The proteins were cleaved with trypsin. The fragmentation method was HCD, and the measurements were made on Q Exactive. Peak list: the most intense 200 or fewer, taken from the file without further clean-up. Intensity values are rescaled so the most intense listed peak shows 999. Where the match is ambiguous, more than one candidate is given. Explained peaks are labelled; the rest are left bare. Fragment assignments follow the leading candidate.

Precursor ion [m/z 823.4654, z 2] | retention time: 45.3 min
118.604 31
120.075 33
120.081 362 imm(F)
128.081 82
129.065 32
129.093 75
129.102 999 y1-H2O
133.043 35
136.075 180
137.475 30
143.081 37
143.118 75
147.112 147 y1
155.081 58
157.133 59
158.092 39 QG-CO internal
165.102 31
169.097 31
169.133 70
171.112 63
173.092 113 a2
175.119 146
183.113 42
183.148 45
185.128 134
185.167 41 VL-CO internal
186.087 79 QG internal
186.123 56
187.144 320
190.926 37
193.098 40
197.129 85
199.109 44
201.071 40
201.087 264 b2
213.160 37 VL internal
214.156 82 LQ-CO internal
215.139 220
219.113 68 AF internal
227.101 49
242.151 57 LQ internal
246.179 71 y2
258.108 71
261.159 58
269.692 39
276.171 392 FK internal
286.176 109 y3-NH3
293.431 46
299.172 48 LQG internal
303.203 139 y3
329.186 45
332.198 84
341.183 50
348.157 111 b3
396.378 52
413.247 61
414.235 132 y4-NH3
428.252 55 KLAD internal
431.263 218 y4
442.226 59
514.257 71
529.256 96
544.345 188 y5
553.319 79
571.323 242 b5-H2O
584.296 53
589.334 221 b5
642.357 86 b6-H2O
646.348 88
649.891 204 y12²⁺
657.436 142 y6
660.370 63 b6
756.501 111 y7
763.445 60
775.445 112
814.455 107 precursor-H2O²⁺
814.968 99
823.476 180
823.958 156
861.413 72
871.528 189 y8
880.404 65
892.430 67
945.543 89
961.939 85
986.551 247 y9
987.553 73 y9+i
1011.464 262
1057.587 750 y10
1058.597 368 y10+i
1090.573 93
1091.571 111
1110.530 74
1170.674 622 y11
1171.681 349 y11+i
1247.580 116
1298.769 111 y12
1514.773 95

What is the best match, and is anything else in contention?
EAFKLADDVLLQGVK [99%]
Further peaks fit a co-eluting peptide: IAAEGIVVSYIHMGGK, charge 2, m/z 822.95; its peaks: 185.128 b2; 442.226 b5; 529.256 y5; 892.430 y8; 1090.573 y10